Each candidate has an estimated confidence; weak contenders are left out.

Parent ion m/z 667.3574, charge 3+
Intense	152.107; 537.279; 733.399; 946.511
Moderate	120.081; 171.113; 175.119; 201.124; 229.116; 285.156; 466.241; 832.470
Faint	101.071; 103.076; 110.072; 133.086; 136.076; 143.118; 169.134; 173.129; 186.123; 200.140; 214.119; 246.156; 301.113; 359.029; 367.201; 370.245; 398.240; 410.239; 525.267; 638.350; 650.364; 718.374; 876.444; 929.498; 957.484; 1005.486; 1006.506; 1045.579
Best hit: VANLGSLGDQVNVK(cr)AGYAR
Probability correct: 99%
Mods: crotonylation on K14
Calculated monoisotopic mass: 1999.0487 Da
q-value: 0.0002
From protein: Large ribosomal subunit protein bL9 (rplI, P0A7R3)
Organism: Escherichia coli
Residues whose order the peaks leave open: V1-A2, G5-Q10, G16-Y17
Ions assigned: 101.07: imm Q | 136.08: imm Y | 143.12: a2+ | 171.11: b2+ | 173.13: int SL-CO | 175.12: y1+ | 186.12: int VN-CO | 201.12: int SL | 214.12: int VN | 246.16: y2+ | 285.16: b3+ | 301.11: int GDQ | 367.20: y6++ | 370.25: a4+ | 398.24: b4+ | 410.24: int NVK(cr) | 466.24: y4+ | 525.27: b6-NH3+ | 537.28: y5+ | 638.35: b7-NH3+ | 733.40: y6+ | 832.47: y7+ | 946.51: y8+ | 1045.58: y9+

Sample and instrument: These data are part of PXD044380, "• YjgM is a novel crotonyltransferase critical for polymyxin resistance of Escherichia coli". Sample organism: Escherichia coli. The study asks whether lysine crotonylation occurs in Escherichia coli and how the crotonyltransferase YjgM affects polymyxin resistance through crotonylation of PmrA. Crotonylated peptides were enriched from whole-cell protein digests and analysed by LC-MS/MS. Only one wild-type run is deposited here. Sample conditions: material: whole-cell protein; genotype: wild type; extract: crotonyl-lysine peptide enrichment. enzyme=trypsin. Data were collected with HCD fragmentation on Q Exactive.